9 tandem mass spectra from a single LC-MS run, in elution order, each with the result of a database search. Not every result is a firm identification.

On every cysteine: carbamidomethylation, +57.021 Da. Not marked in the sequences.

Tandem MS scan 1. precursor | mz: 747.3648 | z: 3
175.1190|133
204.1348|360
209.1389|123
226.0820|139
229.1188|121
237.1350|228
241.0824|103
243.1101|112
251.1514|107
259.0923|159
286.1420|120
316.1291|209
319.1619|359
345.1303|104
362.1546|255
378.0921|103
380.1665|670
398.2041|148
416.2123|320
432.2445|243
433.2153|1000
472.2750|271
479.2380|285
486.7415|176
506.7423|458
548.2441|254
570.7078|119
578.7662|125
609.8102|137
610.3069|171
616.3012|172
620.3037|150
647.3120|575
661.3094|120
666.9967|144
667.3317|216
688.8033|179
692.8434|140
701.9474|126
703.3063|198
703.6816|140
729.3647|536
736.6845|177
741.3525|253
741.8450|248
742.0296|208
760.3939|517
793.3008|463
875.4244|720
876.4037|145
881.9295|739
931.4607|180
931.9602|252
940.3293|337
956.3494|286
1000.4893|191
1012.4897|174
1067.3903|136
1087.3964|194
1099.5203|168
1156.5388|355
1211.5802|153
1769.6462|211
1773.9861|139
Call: none found

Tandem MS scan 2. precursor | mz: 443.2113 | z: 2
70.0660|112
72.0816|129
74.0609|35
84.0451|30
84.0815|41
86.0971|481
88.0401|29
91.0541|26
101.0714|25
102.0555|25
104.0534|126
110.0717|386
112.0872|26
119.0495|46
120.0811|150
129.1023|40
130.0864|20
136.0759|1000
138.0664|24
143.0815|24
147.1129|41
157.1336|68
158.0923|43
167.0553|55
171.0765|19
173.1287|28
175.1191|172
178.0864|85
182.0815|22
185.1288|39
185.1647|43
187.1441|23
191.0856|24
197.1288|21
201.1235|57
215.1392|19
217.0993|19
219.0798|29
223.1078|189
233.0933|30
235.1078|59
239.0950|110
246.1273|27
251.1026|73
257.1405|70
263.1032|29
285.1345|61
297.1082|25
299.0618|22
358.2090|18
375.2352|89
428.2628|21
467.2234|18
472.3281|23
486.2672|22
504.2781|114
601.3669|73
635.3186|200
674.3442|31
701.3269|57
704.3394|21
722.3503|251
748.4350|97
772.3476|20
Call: YSMESLR (confidence 0.90)
Formula: C37H60N10O13S | Calculated mass: 884.4062 Da | Share of listed intensity explained: 57% | Bonds covered: 5 of 6
Identified fragments:
| m/z | ion |
|---|---|
| 136.0759 | Y immonium |
| 86.0971 | L/I immonium |
| 722.3503 | y6 |
| 635.3186 | y5 |
| 223.1078 | a2 |
| 175.1191 | y1 |
| 104.0534 | M immonium |
| 504.2781 | y4 |
| 375.2352 | y3 |
| 251.1026 | b2 |
| 201.1235 | int. SL |
| 158.0923 | y1-NH3 |
| 233.0933 | b2-H2O |
| 84.0451 | E-H2O immonium |
| 219.0798 | int. SM |
| 173.1287 | int. SL-CO |
| 112.0872 | R-NH3 immonium |
| 102.0555 | E immonium |
| 191.0856 | int. SM-CO |
| 486.2672 | y4-H2O |
| 704.3394 | y6-H2O |
| 358.2090 | y3-NH3 |

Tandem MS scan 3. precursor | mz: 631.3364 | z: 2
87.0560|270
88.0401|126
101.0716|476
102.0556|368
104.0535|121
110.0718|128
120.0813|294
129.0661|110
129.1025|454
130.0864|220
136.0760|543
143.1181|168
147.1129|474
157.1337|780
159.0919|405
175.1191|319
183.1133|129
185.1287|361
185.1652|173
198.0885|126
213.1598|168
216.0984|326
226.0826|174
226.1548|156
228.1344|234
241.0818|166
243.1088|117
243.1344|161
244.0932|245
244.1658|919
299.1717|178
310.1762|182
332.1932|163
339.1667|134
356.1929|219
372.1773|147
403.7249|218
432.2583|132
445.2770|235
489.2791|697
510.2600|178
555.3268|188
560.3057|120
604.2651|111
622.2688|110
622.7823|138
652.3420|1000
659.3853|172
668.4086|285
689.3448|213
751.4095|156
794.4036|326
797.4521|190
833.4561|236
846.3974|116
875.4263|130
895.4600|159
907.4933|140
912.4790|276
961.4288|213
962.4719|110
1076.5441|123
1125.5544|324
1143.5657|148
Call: no confident match
Several fragments fit a peptide of similar m/z: RPISTIEDSGSVYGGSIR, 3+, precursor 631.99. Ions: y1 175.1191, y4 432.2583, y5 489.2791, b5 555.3268, y6 652.3420, b6 668.4086, y7 751.4095, b7 797.4521, y9 895.4600, b8 912.4790, b11 1143.5657

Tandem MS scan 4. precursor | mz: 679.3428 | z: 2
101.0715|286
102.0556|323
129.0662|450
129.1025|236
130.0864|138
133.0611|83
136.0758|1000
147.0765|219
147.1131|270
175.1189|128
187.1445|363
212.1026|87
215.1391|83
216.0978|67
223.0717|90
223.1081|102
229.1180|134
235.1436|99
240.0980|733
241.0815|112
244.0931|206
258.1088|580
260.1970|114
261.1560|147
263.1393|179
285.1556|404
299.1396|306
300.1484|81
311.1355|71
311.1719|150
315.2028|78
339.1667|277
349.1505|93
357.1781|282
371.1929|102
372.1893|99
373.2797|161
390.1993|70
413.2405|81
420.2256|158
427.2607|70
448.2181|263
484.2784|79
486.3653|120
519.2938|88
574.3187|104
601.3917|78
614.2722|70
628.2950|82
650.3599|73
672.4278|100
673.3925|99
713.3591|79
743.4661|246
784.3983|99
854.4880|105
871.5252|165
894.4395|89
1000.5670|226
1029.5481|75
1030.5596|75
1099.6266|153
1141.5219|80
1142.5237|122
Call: no reliable match
Several fragments fit a peptide of similar m/z: EQVEQAADIIIK, 2+, precursor 678.87. Ions: y1 147.1131, b2 258.1088, y2 260.1970, b3 357.1781, y3 373.2797, y4 486.3653, y5 601.3917, y6 672.4278, y7 743.4661, y8 871.5252, y9 1000.5670

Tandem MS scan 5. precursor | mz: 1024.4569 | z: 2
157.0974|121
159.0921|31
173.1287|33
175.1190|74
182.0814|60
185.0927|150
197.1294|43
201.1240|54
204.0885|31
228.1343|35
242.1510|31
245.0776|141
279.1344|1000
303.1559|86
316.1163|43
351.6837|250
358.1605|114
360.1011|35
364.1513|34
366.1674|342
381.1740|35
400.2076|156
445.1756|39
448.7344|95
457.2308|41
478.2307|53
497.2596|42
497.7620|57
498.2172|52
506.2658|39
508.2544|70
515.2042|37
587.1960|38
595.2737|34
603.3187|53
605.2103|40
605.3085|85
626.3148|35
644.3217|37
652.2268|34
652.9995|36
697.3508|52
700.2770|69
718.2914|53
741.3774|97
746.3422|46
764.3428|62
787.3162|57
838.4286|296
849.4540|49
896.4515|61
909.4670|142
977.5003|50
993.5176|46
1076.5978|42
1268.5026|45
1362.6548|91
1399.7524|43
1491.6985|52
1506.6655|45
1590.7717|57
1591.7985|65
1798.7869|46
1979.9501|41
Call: unknown

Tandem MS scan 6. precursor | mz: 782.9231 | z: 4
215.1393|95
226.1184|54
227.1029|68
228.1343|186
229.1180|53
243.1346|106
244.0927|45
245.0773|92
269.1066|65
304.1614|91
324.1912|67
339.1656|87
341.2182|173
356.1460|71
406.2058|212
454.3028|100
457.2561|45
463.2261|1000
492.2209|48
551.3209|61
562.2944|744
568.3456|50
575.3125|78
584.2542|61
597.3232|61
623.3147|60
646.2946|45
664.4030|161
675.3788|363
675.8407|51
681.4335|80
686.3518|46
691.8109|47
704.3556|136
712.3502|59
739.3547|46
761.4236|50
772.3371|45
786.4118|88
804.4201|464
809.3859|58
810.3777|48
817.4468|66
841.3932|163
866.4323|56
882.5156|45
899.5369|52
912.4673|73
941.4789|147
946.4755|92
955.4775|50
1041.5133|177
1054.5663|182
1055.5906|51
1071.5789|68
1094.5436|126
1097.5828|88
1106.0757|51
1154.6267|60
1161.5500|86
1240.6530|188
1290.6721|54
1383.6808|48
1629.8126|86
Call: no reliable match

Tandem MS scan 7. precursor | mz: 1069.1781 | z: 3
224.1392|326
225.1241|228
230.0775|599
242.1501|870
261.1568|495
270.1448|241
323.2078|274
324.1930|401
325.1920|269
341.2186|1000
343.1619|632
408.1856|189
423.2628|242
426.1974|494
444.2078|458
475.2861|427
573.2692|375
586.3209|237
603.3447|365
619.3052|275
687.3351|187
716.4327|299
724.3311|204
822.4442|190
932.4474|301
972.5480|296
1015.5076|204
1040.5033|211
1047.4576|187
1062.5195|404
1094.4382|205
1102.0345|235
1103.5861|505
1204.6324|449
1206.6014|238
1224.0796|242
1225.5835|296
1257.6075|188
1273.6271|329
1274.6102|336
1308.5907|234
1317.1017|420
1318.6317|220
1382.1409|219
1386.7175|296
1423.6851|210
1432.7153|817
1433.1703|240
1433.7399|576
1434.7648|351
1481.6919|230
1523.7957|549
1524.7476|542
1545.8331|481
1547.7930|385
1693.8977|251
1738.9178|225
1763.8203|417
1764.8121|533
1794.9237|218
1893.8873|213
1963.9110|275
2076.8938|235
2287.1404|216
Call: no reliable match

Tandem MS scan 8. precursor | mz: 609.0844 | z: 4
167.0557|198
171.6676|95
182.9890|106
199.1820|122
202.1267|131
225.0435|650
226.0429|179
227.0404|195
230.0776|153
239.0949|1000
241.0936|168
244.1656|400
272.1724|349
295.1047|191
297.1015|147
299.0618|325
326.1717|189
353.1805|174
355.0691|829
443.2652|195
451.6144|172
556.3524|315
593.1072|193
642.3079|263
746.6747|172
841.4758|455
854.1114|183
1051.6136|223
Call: not identified

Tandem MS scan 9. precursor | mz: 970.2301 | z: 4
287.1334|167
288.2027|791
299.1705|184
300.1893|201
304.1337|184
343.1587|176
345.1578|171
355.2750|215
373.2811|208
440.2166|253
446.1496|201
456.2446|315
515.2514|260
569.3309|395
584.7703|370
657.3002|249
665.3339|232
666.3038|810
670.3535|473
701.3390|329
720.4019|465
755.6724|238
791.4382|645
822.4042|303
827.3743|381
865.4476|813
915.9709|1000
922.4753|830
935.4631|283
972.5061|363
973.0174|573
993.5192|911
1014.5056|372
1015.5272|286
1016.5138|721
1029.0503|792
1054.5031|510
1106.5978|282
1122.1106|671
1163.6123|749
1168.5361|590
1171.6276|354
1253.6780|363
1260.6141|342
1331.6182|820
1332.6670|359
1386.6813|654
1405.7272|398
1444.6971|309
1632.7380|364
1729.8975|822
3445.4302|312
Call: unassigned

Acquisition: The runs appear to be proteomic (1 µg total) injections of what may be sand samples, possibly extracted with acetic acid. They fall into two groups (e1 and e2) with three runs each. The protein sample was treated with trypsin for digestion. Acquired with HCD fragmentation.